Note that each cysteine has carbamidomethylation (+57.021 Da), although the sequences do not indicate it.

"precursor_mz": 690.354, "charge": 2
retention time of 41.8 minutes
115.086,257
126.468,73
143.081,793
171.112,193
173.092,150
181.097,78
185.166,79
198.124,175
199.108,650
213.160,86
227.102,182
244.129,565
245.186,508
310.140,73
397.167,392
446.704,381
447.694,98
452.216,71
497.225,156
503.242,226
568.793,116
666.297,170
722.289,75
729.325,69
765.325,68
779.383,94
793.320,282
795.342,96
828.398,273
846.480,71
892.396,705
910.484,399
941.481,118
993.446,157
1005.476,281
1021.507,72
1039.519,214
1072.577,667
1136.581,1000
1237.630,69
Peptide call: AATPEGM(ox)GPHAVIL
Confidence: 75%
Other contenders: n/a
Peak assignments: 1136.581 = y11; 143.081 = b2; 1072.577 = y11-64; 244.129 = b3; 245.186 = y2; 910.484 = y9; 115.086 = a2; 1039.519 = y10; 568.793 = y11^2+; 1021.507 = y10-18; 452.216 = b5-18; 846.480 = y9-64; 1237.630 = y12

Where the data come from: The biological source of the sample is Sordaria macrospora. The sample: strain: R19027 (wild type); genotype: wild type; genome: PRJNA391581; material: mycelium; time: 7 days; medium: BMM liquid medium; method: trypsin digestion, pH 8. Digested with trypsin.